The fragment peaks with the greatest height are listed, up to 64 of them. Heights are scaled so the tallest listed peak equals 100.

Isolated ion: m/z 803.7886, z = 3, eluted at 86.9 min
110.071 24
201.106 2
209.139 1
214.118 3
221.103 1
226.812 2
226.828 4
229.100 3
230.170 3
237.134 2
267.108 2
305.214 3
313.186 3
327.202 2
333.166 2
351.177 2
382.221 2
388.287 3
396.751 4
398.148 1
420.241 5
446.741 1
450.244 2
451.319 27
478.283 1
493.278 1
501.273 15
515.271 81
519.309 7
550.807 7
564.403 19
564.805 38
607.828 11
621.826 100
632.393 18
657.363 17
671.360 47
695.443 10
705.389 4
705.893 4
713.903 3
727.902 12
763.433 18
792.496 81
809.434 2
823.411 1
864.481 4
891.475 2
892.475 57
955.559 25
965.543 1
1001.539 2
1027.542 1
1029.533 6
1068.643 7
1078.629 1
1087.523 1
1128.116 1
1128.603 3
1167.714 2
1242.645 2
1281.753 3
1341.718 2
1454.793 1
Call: (+304.21)-DVLMEHVNVLYPMLK(+304.21), almost certain
Error: -0.7 ppm; Bonds covered: 14 of 14; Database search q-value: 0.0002; Measured neutral mass: 2408.344 Da
What each peak is:
* 451.319 = y1
* 564.403 = y2
* 695.443 = y3
* 792.496 = y4
* 396.751 = y4^2
* 955.559 = y5
* 478.283 = y5^2
* 1068.643 = y6
* 1167.714 = y7
* 1281.753 = y8
* 420.241 = b1
* 519.309 = b2
* 632.393 = b3
* 763.433 = b4
* 892.475 = b5
* 1029.533 = b6
* 515.271 = b6^2
* 1128.603 = b7
* 564.805 = b7^2
* 1242.645 = b8
* 621.826 = b8^2
* 1341.718 = b9
* 671.360 = b9^2
* 1454.793 = b10
* 727.902 = b10^2
* 809.434 = b11^2
* 864.481 = a5
* 1001.539 = a6
* 201.106 = int(PM-CO)
* 209.139 = int(HV-CO)
* 214.118 = int(VN)
* 229.100 = int(PM)
* 237.134 = int(HV)
* 267.108 = int(EH)
* 313.186 = int(VNV)
* 327.202 = int(NVL)
* 351.177 = int(HVN)
* 398.148 = int(MEH)
* 450.244 = int(HVNV)
* 110.071 = imm(H)
* 305.214 = whole tag

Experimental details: Digested with trypsin. Instrument of acquisition: Orbitrap Fusion Lumos.